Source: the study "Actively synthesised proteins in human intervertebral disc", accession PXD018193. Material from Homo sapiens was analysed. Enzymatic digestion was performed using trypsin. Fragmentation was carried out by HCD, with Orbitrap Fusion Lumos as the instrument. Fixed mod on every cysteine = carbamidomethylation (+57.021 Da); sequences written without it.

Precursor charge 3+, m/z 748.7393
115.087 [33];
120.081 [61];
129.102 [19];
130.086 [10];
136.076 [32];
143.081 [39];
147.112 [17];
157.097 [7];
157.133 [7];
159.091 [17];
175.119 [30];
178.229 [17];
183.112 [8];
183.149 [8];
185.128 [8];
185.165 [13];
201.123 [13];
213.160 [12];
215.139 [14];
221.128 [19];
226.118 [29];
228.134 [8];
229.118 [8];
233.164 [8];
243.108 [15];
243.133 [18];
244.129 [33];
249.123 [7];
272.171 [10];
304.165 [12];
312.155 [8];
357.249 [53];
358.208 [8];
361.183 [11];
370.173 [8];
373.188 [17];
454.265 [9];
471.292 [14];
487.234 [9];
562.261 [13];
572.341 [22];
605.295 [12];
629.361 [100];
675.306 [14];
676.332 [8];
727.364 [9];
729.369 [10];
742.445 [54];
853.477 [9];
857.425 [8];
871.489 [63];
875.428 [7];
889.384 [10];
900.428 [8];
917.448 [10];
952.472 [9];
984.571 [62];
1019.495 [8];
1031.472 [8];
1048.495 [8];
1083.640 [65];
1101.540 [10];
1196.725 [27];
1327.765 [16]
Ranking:
* (+43.01)-VTFNGLNQMIVIELGTNPLK, 75%
Labelled peaks: a1 (115.09), immonium F (120.08), y1-18 (129.10), y1-17 (130.09), b1 (143.08), y1 (147.11), internal-IV-28 (185.17), internal-IV (213.16), internal-IE-28 (215.14), internal-TF-28 (221.13), b2-18 (226.12), internal-LN (228.13), internal-NQ (243.11), internal-IE (243.13), b2 (244.13), internal-TF (249.12), y3 (357.25), internal-GTNP (370.17), b3-18 (373.19), y4-17 (454.27), y4 (471.29), b4-18 (487.23), b5 (562.26), y5 (572.34), y6 (629.36), y7 (742.45), y8-18 (853.48), y8 (871.49), b8-17 (900.43), b8 (917.45), y9 (984.57), b9 (1048.50), y10 (1083.64), y11 (1196.73), y12 (1327.77)